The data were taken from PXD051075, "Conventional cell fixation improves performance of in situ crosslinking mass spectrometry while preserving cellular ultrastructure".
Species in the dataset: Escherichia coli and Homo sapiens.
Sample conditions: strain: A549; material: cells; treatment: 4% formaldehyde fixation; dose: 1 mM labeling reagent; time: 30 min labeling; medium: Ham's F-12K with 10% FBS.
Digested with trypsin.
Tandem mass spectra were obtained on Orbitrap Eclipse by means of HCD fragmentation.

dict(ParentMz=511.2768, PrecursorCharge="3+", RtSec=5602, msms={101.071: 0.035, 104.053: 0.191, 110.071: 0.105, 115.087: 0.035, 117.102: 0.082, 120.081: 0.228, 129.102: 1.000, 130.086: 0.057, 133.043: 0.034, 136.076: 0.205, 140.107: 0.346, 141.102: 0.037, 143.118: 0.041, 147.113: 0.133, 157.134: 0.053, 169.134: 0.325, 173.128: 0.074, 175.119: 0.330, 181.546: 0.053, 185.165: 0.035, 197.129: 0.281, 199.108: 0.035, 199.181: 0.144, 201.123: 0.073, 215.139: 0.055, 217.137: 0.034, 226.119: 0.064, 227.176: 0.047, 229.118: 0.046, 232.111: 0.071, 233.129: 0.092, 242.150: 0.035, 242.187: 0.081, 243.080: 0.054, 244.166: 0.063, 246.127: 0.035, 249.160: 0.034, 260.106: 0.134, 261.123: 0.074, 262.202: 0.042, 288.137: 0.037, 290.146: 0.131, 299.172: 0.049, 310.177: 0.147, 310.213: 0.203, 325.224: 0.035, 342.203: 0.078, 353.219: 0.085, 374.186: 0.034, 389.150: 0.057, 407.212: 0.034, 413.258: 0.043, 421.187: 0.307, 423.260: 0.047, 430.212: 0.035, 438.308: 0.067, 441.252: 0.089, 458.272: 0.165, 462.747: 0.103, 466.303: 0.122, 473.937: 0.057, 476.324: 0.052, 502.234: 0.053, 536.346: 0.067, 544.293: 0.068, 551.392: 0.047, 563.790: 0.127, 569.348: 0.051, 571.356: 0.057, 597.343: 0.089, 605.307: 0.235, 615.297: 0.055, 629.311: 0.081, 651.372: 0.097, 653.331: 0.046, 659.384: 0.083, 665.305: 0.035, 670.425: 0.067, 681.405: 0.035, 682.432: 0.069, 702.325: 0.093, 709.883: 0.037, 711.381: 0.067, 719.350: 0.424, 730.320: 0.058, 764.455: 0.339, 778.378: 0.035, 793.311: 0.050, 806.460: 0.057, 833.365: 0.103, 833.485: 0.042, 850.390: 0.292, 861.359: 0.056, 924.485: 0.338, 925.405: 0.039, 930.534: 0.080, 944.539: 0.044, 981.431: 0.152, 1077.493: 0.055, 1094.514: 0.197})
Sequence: IKPVLMMNK(+56.03)MDR - fairly confident
Modifications: propionylation on K9
Chemical formula: C66H118N18O17S3
Mass error: +0.1 ppm
Explained intensity: 29%
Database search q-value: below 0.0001
Taxon: Homo sapiens
Precursor neutral mass: 1530.809 Da
Order taken from the database: I1-K2, P3-V4
What each peak is:
imm. M 104.05
y1+ 175.12
b2+ 242.19
y2+ 290.15
int. PVL 310.21
int. KPV 325.22
y3+ 421.19
int. MNK(+56.03) 430.21
b4+ 438.31
int. PVLM 441.25
b5+ 551.39
y4+ 605.31
b6+ 682.43
y5-NH3+ 702.33
y5+ 719.35
y6-NH3+ 833.37
y6+ 850.39
y7+ 981.43
y8-NH3+ 1077.49
y8+ 1094.51